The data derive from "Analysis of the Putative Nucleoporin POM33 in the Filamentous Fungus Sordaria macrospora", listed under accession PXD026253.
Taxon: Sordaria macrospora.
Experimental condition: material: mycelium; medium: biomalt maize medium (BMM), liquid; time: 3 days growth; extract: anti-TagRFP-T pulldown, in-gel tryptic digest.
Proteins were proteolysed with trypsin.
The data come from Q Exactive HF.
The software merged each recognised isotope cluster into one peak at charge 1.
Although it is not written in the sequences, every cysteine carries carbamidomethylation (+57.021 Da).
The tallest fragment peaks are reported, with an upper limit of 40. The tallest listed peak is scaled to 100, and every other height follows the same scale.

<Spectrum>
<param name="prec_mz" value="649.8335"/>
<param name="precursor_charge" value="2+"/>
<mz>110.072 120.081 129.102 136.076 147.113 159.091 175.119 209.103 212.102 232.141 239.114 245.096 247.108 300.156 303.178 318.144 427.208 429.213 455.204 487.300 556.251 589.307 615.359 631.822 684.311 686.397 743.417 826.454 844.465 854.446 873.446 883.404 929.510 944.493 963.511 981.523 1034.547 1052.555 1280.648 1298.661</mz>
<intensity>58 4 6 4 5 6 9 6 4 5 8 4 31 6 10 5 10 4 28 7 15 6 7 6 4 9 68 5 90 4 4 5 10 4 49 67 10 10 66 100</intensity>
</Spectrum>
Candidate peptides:
1. [+27.9949]-FAAHTGAQAIAGR (probable, 85%)
Molecular formula: C56H87N19O17 | Calculated mass: 1297.6527 Da | Error: -0.2 ppm | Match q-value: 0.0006 | Source protein: Small ribosomal subunit protein uS2 (RPS0, A0A8S8ZKC6) | Observed mass: 1297.652 Da
Assignments: H immonium at 110.072, F immonium at 120.081, y1 at 175.119, int(AH) at 209.103, y2 at 232.141, int(HT) at 239.114, b2 at 247.108, y3 at 303.178, b3 at 318.144, a4 at 427.208, b4 at 455.204, y5 at 487.300, b5 at 556.251, y6 at 615.359, b7 at 684.311, y7 at 686.397, y8 at 743.417, y9-H2O at 826.454, y9 at 844.465, b9 at 883.404, y10-H2O at 963.511, y10 at 981.523, y11-H2O at 1034.547, y11 at 1052.555, parent at 1298.661